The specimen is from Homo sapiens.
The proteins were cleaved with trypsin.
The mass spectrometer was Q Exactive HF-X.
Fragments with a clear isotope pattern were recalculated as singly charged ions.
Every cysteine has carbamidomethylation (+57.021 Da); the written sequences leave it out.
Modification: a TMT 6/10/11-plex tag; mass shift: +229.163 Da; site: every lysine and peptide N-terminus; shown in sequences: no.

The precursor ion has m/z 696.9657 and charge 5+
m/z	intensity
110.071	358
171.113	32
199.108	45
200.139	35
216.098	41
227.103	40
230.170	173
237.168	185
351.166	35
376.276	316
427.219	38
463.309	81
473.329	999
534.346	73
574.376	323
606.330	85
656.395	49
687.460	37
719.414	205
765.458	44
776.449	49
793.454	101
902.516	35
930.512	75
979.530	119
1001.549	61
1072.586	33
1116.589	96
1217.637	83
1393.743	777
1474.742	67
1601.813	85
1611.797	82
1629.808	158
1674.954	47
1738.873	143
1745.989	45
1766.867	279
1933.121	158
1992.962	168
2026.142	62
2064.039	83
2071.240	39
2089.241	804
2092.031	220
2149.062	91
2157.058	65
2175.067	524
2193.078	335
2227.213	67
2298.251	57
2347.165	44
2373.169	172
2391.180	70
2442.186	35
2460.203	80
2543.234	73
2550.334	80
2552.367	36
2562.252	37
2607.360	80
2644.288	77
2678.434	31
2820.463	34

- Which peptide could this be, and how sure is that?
  TSTSLPYHTSSTHHPEVTPTSTTNITPK
P(correct): 99%

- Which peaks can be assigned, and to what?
  110.07 (imm. H); 171.11 (int(TP-CO)); 199.11 (int(TP)); 216.10 (int(TN)); 227.10 (int(PE)); 230.17 (intact tag); 237.17 (y2^2); 376.28 (y1); 427.22 (int(PEVT)); 473.33 (y2); 574.38 (y3); 606.33 (b4); 687.46 (y4); 719.41 (b5); 979.53 (b7); 1116.59 (b8); 1217.64 (b9); 1474.74 (b12-H2O); 1601.81 (a13); 1611.80 (b13-H2O); 1629.81 (b13); 1738.87 (a14); 1766.87 (b14); 1992.96 (b16); 2064.04 (a17); 2092.03 (b17); 2175.07 (b18-H2O); 2193.08 (b18); 2373.17 (b20-H2O); 2391.18 (b20); 2460.20 (b21-H2O)